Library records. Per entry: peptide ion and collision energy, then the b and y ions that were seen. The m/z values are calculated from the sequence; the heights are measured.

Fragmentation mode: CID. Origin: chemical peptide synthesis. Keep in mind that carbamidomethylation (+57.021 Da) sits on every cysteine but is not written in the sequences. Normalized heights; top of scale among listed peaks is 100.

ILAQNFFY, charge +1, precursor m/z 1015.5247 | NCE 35
[298.213,2] "b3"; [329.150,5] "y2"; [426.271,11] "b4";
[476.218,4] "y3"; [540.314,22] "b5"; [590.261,15] "y4";
[687.382,79] "b6"; [718.320,21] "y5"; [789.357,70] "y6";
[834.451,100] "b7"; [902.441,8] "y7"

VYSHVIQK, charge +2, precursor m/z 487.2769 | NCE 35
[147.113,3] "y1"; [263.139,20] "b2"; [275.171,7] "y2";
[312.695,8] "y5²⁺"; [350.171,7] "b3"; [356.211,36] "y6²⁺";
[388.255,17] "y3"; [414.224,3] "b7²⁺"; [437.743,38] "y7²⁺";
[586.298,11] "b5"; [624.383,17] "y5"; [699.382,13] "b6";
[711.415,100] "y6"; [827.441,17] "b7"; [874.478,8] "y7"

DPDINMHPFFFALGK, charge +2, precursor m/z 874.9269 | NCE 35
[317.218,1] "y3"; [328.114,2] "b3"; [388.255,1] "y4";
[415.234,1] "y7²⁺"; [441.198,2] "b4"; [532.290,1] "y9²⁺";
[535.324,2] "y5"; [555.241,2] "b5"; [597.810,1] "y10²⁺";
[654.832,2] "y11²⁺"; [681.303,2] "b11²⁺"; [682.392,3] "y6";
[686.281,5] "b6"; [711.374,17] "y12²⁺"; [716.821,2] "b12²⁺";
[768.887,7] "y13²⁺"; [773.363,2] "b13²⁺"; [801.874,3] "b14²⁺";
[817.413,100] "y14²⁺"; [823.340,8] "b7"; [829.461,3] "y7";
[926.513,19] "y8"; [1063.572,10] "y9"; [1067.462,1] "b9";
[1194.613,4] "y10"; [1214.530,2] "b10"; [1308.656,7] "y11";
[1361.598,1] "b11"; [1432.635,2] "b12"; [1545.719,2] "b13";
[1602.741,1] "b14"

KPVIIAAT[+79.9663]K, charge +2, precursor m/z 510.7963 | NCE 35
[147.113,5] "y1"; [226.155,31] "b2"; [276.199,2] "b5²⁺";
[311.718,4] "b6²⁺"; [325.223,12] "b3"; [328.127,4] "y2";
[347.237,2] "b7²⁺"; [398.222,100] "y7²⁺"; [399.164,10] "y3";
[437.744,5] "b8²⁺"; [438.307,27] "b4"; [446.749,47] "y8²⁺";
[470.201,34] "y4"; [551.392,28] "b5"; [583.285,26] "y5";
[622.429,13] "b6"; [693.466,36] "b7"; [696.369,21] "y6";
[795.438,92] "y7"; [874.480,7] "b8"; [892.490,83] "y8"

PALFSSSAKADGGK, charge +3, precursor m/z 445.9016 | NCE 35
[147.113,3] "y1"; [169.097,20] "b2"; [204.134,1] "y2";
[261.156,26] "y3"; [282.181,9] "b3"; [288.161,1] "y6²⁺";
[323.680,2] "y7²⁺"; [367.196,4] "y8²⁺"; [376.183,2] "y4";
[410.712,5] "y9²⁺"; [429.250,5] "b4"; [454.228,10] "y10²⁺";
[480.761,2] "b10²⁺"; [516.282,2] "b5"; [527.762,52] "y11²⁺";
[538.275,29] "b11²⁺"; [566.785,3] "b12²⁺"; [575.315,13] "y6";
[584.304,100] "y12²⁺"; [595.296,2] "b13²⁺"; [603.314,1] "b6";
[619.822,49] "y13²⁺"; [646.352,3] "y7"; [690.346,1] "b7";
[733.384,3] "y8"; [761.383,2] "b8"; [820.416,1] "y9";
[889.478,1] "b9"; [907.448,9] "y10"

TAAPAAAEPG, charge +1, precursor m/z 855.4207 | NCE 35
[444.209,2] "y5"; [483.256,3] "b6"; [515.246,2] "y6";
[554.293,6] "b7"; [612.299,13] "y7"; [683.336,100] "y8";
[780.389,4] "b9"

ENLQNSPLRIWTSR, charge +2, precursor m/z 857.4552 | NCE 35
[262.151,2] "y2"; [357.177,3] "b3"; [363.199,4] "y3";
[514.804,2] "y8²⁺"; [549.278,20] "y4"; [558.320,10] "y9²⁺";
[583.320,1] "b10²⁺"; [599.278,2] "b5"; [615.341,6] "y10²⁺";
[662.362,18] "y5"; [676.359,2] "b11²⁺"; [679.370,8] "y11²⁺";
[686.310,3] "b6"; [726.883,7] "b12²⁺"; [735.912,13] "y12²⁺";
[783.363,5] "b7"; [792.934,100] "y13²⁺"; [818.463,4] "y6";
[1028.600,3] "y8"; [1052.548,12] "b9"; [1115.632,2] "y9";
[1165.632,11] "b10"; [1351.712,8] "b11"; [1452.759,2] "b12";
[1539.791,12] "b13"

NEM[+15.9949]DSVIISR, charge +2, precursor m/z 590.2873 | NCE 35
[175.119,4] "y1"; [244.093,25] "b2"; [262.151,60] "y2";
[375.235,86] "y3"; [391.128,13] "b3"; [468.745,15] "y8²⁺";
[488.319,100] "y4"; [506.155,13] "b4"; [533.266,15] "y9²⁺";
[674.420,45] "y6"; [692.256,16] "b6"; [789.446,54] "y7";
[805.340,32] "b7"; [918.424,35] "b8"; [936.482,76] "y8";
[1005.456,3] "b9"

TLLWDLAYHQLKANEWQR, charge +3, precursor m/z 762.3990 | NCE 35
[328.223,4] "b3"; [466.241,3] "y7²⁺"; [489.257,5] "y3";
[514.302,4] "b4"; [522.783,1] "y8²⁺"; [557.290,2] "b9²⁺";
[586.812,3] "y9²⁺"; [618.299,2] "y4"; [621.319,2] "b10²⁺";
[629.329,4] "b5"; [655.342,12] "y10²⁺"; [677.861,2] "b11²⁺";
[732.342,6] "y5"; [736.873,10] "y11²⁺"; [742.413,8] "b6";
[772.392,11] "y12²⁺"; [777.427,1] "b13²⁺"; [803.379,8] "y6";
[813.451,3] "b7"; [828.934,25] "y13²⁺"; [834.449,2] "b14²⁺";
[886.447,56] "y14²⁺"; [898.970,3] "b15²⁺"; [931.474,4] "y7";
[979.487,100] "y15²⁺"; [992.010,1] "b16²⁺"; [1036.029,79] "y16²⁺";
[1044.558,3] "y8"; [1056.039,3] "b17²⁺"; [1092.571,2] "y17²⁺";
[1113.573,2] "b9"; [1172.617,1] "y9"; [1354.715,2] "b11"

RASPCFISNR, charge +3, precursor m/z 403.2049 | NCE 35
[158.092,3] "b3²⁺"; [175.119,35] "y1"; [206.619,2] "b4²⁺";
[228.146,4] "b2"; [245.143,43] "y4²⁺"; [286.634,47] "b5²⁺";
[289.162,10] "y2"; [315.178,58] "b3"; [318.677,34] "y5²⁺";
[360.168,72] "b6²⁺"; [376.194,100] "y3"; [398.692,2] "y6²⁺";
[412.230,1] "b4"; [416.710,88] "b7²⁺"; [447.219,7] "y7²⁺";
[460.226,17] "b8²⁺"; [489.278,70] "y4"; [490.735,17] "y8²⁺";
[517.248,4] "b9²⁺"; [526.253,2] "y9²⁺"; [572.261,44] "b5";
[636.346,58] "y5"; [719.329,49] "b6"